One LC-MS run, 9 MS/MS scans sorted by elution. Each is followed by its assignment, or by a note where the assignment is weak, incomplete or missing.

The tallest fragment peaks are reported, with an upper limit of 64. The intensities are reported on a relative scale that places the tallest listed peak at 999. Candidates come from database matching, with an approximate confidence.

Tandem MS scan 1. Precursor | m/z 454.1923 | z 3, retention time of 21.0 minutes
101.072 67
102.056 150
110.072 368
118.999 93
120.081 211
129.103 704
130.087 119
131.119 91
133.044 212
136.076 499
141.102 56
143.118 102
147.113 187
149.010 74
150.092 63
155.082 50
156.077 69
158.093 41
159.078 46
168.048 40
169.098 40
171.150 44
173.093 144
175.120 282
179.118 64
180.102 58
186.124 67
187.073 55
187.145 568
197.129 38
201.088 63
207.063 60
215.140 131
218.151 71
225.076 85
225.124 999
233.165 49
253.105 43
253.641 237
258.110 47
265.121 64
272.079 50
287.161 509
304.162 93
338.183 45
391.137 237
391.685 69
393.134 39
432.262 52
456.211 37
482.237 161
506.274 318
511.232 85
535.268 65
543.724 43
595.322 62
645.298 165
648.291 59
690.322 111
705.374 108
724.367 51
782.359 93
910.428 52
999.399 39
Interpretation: IC(cam)SGC(cam)HYGSYR selected as M+1
Assignment confidence: 95%
Share of listed intensity explained: 22%
Marked peaks: imm. Y at 136.076; imm. H at 110.072; y_1 at 175.120; imm. C(cam) at 133.044; y_5 at 645.298; y_4 at 482.237; y_6 at 782.359; y_6++ at 391.685; y_2 at 338.183; y_9++ at 543.724; y_1-NH3 at 158.093; y_8 at 999.399

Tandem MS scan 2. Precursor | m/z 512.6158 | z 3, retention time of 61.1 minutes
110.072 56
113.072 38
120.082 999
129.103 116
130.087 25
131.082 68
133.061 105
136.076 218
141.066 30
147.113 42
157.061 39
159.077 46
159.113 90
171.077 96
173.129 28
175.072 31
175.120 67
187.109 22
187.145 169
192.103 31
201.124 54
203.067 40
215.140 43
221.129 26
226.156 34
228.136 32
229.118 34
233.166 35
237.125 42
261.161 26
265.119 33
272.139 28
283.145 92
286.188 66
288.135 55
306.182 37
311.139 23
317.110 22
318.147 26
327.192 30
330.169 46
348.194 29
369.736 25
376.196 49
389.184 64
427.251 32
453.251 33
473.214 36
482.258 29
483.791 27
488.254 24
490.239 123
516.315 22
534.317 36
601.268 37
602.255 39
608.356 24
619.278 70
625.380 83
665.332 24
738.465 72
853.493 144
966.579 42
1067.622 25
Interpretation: GTFYTIDLNPKPR(me)
Assignment confidence: 35%
Other possibilities: GTFYTIDLNPK(me)PR - 30%
Marked peaks for the first candidate: imm. F at 120.082; imm. Y at 136.076; int(TI-CO) at 187.145; y_7 at 853.493; int(FY-CO) at 283.145; y_5 at 625.380; y_6 at 738.465; a_2 at 131.082; y_2 at 286.188; b_3-H2O at 288.135; int(ID-CO) at 201.124; int(TID) at 330.169; b_2 at 159.077; int(TI) at 215.140; int(YT-CO) at 237.125; y_8 at 966.579; y_9++ at 534.317; int(PK) at 226.156; int(ID) at 229.118; int(YT) at 265.119; y_7++ at 427.251; int(LN) at 228.136; b_2-H2O at 141.066; y_8++ at 483.791; y_6++ at 369.736; y_9 at 1067.622; y_5-NH3 at 608.356; b_6-H2O at 665.332; int(FY) at 311.139

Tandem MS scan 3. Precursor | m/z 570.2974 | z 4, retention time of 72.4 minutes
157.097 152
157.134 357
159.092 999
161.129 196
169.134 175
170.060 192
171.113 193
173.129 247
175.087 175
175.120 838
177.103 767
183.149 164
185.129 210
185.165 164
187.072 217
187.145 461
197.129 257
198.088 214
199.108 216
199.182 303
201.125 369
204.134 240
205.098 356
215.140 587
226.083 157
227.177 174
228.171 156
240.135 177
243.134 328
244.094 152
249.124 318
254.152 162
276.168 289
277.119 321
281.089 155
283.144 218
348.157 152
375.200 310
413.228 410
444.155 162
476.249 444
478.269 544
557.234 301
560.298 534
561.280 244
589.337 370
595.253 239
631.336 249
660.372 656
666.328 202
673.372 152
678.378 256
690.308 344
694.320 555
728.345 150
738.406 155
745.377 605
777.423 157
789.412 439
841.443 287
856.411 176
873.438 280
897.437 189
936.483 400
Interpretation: VKELKDVYENWQNAFHTR selected as M+1
Assignment confidence: 90%
Share of listed intensity explained: 24%
Marked peaks: imm. W at 159.092; y_1 at 175.120; y_6 at 745.377; y_4 at 560.298; y_3 at 413.228; y_2 at 276.168; y_7 at 873.438; y_5 at 631.336; y_7-NH3 at 856.411; b_2 at 228.171; y_6-NH3 at 728.345

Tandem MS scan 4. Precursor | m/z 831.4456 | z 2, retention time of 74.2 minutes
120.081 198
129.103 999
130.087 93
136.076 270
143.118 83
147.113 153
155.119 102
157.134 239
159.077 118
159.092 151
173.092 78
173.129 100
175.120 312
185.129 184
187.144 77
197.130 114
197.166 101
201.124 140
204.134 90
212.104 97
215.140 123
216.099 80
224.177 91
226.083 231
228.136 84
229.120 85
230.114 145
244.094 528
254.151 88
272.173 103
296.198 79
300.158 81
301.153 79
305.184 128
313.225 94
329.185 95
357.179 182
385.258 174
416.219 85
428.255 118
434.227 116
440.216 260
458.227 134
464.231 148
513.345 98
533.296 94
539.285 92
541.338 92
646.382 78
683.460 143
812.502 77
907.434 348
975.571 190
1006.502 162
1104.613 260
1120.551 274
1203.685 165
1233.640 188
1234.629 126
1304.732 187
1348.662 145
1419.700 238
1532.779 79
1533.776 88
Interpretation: KLADLNVSNLESAMR selected as M+1
Assignment confidence: 99%
Share of listed intensity explained: 29%
Marked peaks: y_8 at 907.434; y_1 at 175.120; y_10 at 1120.551; y_13 at 1419.700; y_11 at 1233.640; int(NLE) at 357.179; y_9 at 1006.502; y_4 at 464.231; y_12 at 1348.662; b_4 at 428.255; a_5 at 513.345; b_3 at 313.225; b_5 at 541.338; b_2-H2O at 224.177; y_14 M+1 at 1533.776; int(LAD) at 300.158; b_3-NH3 at 296.198; int(NVS) at 301.153; y_14 at 1532.779

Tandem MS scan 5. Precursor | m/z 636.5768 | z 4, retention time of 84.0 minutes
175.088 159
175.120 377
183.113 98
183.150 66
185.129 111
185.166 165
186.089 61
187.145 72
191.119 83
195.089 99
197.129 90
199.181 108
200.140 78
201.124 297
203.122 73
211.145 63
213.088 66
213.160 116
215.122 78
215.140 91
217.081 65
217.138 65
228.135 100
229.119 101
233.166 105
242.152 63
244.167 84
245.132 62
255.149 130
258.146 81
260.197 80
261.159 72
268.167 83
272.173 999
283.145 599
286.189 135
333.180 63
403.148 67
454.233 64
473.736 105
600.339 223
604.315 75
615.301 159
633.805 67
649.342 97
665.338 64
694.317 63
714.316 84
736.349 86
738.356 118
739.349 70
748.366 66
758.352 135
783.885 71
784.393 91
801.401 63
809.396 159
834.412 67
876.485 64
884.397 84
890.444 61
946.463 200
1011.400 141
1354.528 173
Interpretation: LQGHVNINTATEAQLAMLPGIGEK, carrying a potassium ion in place of a proton (+37.956 Da) at an undetermined site
Assignment confidence: 40%
Marked peaks: y_6 at 600.339; b_14++ at 758.352; b_6 at 649.342; y_15++ M+1 at 784.393; y_2-H2O at 258.146; y_4-NH3++ at 215.122; y_15++ at 783.885; y_16++ at 834.412; y_14++ at 748.366; b_8 at 876.485; b_13++ at 694.317; b_2 at 242.152; y_3 at 333.180

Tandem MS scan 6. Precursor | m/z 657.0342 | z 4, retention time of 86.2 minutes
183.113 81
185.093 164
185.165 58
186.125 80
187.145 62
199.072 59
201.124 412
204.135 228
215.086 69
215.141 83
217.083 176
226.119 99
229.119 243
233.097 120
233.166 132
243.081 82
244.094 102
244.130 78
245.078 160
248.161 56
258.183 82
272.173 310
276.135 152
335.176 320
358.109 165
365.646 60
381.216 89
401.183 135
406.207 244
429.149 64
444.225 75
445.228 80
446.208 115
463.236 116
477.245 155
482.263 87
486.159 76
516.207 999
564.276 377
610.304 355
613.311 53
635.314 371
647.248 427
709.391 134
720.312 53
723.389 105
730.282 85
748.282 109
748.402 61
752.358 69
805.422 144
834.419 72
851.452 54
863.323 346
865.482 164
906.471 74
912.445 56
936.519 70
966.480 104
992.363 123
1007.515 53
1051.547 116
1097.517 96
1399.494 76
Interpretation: REDDMTDEEYDKMDQIFQMGK selected as M+1
Assignment confidence: 99%
Share of listed intensity explained: 52%
Marked peaks: b_4 at 516.207; b_5 at 647.248; y_5 at 610.304; b_7 at 863.323; y_3 at 335.176; y_2 at 204.135; int(TD) at 217.083; int(ED) at 245.078; int(FQ) at 276.135; b_3 at 401.183; b_8 at 992.363; int(MT) at 233.097; y_4 at 463.236; y_4-NH3 at 446.208; y_6 at 723.389; y_8 at 966.480; int(DQ) at 244.094; y_9 at 1097.517; b_6-H2O at 730.282; y_2-H2O at 186.125; y_4-H2O at 445.228; int(DK) at 244.130; b_11 at 1399.494; y_7-NH3 at 834.419; y_12++ at 752.358; int(MT-H2O) at 215.086; b_6-H2O++ at 365.646; int(TD-H2O) at 199.072; y_7 at 851.452; y_10++ at 613.311

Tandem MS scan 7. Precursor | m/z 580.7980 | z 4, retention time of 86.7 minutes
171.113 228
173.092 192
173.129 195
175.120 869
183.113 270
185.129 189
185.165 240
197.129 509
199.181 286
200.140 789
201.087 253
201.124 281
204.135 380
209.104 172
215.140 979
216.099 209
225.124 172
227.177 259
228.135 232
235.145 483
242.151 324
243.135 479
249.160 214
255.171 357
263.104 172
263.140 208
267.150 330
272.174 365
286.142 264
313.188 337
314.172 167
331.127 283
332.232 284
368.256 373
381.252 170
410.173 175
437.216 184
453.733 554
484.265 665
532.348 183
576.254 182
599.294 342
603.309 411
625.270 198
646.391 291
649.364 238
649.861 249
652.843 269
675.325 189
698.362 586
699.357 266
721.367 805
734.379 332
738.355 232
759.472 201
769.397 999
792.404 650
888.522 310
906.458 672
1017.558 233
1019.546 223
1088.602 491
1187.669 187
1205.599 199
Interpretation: FFDSAGIIYVGEIHAVDATHR selected as M+2
Assignment confidence: 99%
Share of listed intensity explained: 38%
Marked peaks: y_7 at 769.397; y_1 at 175.120; y_8 at 906.458; y_4 at 484.265; y_6 at 698.362; y_8++ at 453.733; y_11++ at 603.309; y_5 at 599.294; y_13++ at 734.379; a_2 at 267.150; int(AGI) at 242.151; int(DSAG) at 331.127; y_12++ at 652.843; int(VGE) at 286.142; b_7 at 738.355; y_9 at 1019.546; int(SAG) at 216.099; y_11 at 1205.599; b_6 at 625.270; int(GEIH) at 437.216; b_3 at 410.173

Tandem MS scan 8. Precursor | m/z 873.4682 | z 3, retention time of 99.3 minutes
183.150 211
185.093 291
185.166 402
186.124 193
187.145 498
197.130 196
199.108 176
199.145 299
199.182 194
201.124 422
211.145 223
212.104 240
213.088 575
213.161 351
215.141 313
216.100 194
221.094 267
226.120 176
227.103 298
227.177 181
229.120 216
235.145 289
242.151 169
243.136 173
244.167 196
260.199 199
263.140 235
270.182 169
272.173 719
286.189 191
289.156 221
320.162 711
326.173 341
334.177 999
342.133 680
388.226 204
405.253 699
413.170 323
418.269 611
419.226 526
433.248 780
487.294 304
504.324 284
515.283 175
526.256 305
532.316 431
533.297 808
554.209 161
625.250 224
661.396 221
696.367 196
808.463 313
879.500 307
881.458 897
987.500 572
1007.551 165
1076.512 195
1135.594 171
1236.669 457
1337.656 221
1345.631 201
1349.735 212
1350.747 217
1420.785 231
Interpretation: LGYVVIPDPEDALTQQAFKN(deam)GTIK
Assignment confidence: 99%
Share of listed intensity explained: 54%
Marked peaks: b_3 at 334.177; y_16++ at 881.458; y_5 at 533.297; b_4 at 433.248; int(GYV) at 320.162; a_4 at 405.253; int(DPE) at 342.133; y_4 at 418.269; y_18++ at 987.500; y_11 at 1236.669; b_5 at 532.316; y_4-NH3++ at 201.124; int(IPD) at 326.173; int(PEDA) at 413.170; y_7 at 808.463; y_8 at 879.500; int(PEDAL) at 526.256; a_5 at 504.324; y_13 at 1420.785; int(PDPEDA) at 625.250; y_6 at 661.396; y_12 M+1 at 1350.747; y_12 at 1349.735; y_2 at 260.199; y_5-H2O at 515.283; y_9 at 1007.551; int(PDPED) at 554.209

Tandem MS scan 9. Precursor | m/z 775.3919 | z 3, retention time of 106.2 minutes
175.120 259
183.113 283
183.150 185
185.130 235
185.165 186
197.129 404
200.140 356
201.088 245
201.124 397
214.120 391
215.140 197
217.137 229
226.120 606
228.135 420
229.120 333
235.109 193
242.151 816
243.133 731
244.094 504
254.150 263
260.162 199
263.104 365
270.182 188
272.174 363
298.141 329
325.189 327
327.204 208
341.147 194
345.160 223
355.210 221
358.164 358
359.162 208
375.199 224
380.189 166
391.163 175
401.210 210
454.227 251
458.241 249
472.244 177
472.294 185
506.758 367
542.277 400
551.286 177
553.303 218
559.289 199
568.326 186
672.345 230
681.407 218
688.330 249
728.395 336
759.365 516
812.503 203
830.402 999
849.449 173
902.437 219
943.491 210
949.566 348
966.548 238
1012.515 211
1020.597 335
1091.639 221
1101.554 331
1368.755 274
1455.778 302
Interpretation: TGNKGTEAALSAIEMVN(deam)LFDQI selected as M+1
Assignment confidence: 85%
Share of listed intensity explained: 37%
Marked peaks: b_9 at 830.402; y_2-H2O at 242.151; y_2-NH3 at 243.133; b_8 at 759.365; b_12-H2O++ at 542.277; b_11-H2O++ at 506.758; y_3-NH3 at 358.164; b_12 at 1101.554; b_5 at 458.241; b_7 at 688.330; b_14++ at 672.345; b_11-H2O at 1012.515; b_4 at 401.210; b_10 at 943.491; y_2 at 260.162; b_6 at 559.289; b_12++ at 551.286; b_10++ at 472.244; int(FDQ) at 391.163; y_7 at 849.449; b_8++ at 380.189

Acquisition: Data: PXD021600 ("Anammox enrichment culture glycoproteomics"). Species in the dataset: Candidatus Kuenenia stuttgartensis and Candidatus Brocadia sapporoensis. The study characterises the surface-layer protein glycosylation of anammox bacteria, mainly Ca. Kuenenia stuttgartiensis, using a new untargeted glycoproteomics approach that bins glycan masses from high-resolution shotgun proteomics data. Enrichment culture biomass and a gel-isolated putative surface-layer protein of Ca. Brocadia sapporoensis were analysed. Experimental condition: material: enrichment culture biomass. Digested with trypsin. Fragment spectra were generated by HCD and measured on Q Exactive.